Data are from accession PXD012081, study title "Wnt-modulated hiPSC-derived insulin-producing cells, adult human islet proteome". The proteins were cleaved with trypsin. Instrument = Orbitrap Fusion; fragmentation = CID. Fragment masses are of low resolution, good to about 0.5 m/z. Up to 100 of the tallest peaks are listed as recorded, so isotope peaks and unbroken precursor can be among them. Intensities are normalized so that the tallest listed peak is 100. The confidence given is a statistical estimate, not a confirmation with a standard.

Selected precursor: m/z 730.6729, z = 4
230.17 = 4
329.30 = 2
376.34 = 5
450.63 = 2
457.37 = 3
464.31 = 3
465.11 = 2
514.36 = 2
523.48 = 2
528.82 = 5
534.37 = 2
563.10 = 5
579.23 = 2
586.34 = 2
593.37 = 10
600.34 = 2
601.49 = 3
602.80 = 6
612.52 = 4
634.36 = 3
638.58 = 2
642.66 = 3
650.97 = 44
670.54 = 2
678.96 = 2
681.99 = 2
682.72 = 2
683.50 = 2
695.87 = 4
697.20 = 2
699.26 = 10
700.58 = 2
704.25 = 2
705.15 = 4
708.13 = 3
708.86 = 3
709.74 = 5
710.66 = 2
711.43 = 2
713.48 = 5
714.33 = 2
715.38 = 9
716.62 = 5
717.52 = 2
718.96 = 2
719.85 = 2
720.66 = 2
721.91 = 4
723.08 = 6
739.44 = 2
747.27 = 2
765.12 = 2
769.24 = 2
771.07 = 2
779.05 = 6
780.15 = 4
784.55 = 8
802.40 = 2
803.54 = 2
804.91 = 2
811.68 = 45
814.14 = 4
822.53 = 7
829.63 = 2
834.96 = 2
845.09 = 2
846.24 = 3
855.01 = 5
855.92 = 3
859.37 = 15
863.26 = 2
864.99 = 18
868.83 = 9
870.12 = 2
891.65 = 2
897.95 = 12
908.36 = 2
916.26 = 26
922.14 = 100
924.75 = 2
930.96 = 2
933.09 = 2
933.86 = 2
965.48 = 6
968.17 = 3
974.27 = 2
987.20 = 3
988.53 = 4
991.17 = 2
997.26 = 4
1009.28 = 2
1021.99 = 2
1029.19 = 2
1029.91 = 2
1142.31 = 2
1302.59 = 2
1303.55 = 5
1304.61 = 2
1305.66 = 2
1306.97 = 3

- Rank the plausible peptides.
  1. [TMT6plex]-VQLK[TMT6plex]QEDGSLC[Carbamidomethyl]LVQFPSRK[TMT6plex], near certain

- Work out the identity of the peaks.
  b1 = 329.30, y1 = 376.34, b2 = 457.37, y2-H2O = 514.36, b6(2+) or y8-H2O(2+) = 593.37, y3-H2O = 601.49, y4-NH3 = 699.26, b10(2+) = 779.05, b11(2+) or y13-H2O(2+) = 859.37, y13(2+) = 868.83, y14(2+) = 933.09, y15(2+) = 997.26

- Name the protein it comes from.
  Signal recognition particle 19 kDa protein (SRP19, P09132), residues 84 to 102.

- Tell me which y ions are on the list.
  y1, y13, y14 and y15.

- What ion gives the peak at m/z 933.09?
  m/z 933.09 is due to y14(2+), that is, the last 14 residues (EDGSLCLVQFPSRK), charge 2+.

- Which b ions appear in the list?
  b1, b2 and b10.